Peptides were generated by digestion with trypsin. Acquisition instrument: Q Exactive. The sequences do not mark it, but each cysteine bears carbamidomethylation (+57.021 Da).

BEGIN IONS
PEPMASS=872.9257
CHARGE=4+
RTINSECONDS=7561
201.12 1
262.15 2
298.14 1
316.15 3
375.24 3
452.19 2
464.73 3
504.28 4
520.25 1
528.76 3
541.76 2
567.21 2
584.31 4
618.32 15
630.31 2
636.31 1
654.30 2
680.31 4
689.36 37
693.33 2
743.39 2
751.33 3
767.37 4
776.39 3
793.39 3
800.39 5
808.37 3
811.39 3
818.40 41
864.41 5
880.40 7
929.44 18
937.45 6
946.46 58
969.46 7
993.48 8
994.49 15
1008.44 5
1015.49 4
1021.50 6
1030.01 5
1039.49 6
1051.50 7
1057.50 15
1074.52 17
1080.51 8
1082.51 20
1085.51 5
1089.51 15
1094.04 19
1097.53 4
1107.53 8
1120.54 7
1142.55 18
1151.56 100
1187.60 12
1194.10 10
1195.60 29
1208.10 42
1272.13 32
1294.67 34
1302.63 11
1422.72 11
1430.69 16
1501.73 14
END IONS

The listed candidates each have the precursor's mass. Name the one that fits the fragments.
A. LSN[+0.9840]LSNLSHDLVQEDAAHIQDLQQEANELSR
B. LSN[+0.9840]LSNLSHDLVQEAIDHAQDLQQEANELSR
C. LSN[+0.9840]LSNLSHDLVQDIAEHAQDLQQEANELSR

LSN[+0.9840]LSNLSHDLVQEAIDHAQDLQQEANELSR, candidate B.

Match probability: 95%
Explained peaks: y2 at 262.15; y3 at 375.24; y4 at 504.28; y5 at 618.32; y6 at 689.36; y7 at 818.40; y8 at 946.46; y9 at 1074.52; y10 at 1187.60; y11 at 1302.63; y12 at 1430.69; y13 at 1501.73; y17++ at 969.46; b2 at 201.12; b3 at 316.15; b6 at 630.31; b7 at 743.39; b10 at 1082.51; b10++ at 541.76; b11 at 1195.60; b12 at 1294.67; b13 at 1422.72; b14++ at 776.39; b18++ at 994.49; b19++ at 1030.01; b20++ at 1094.04; b21++ at 1151.56; b22++ at 1208.10; b23++ at 1272.13; y7-H2O at 800.39; y8-NH3 at 929.44; y8-H2O++ at 464.73; y9-NH3 at 1057.50; y9-H2O++ at 528.76; y14-NH3++ at 811.39; y19-NH3++ at 1089.51; b3-H2O at 298.14; b19-NH3++ at 1021.50; b21-H2O++ at 1142.55; internal-DHAQ at 452.19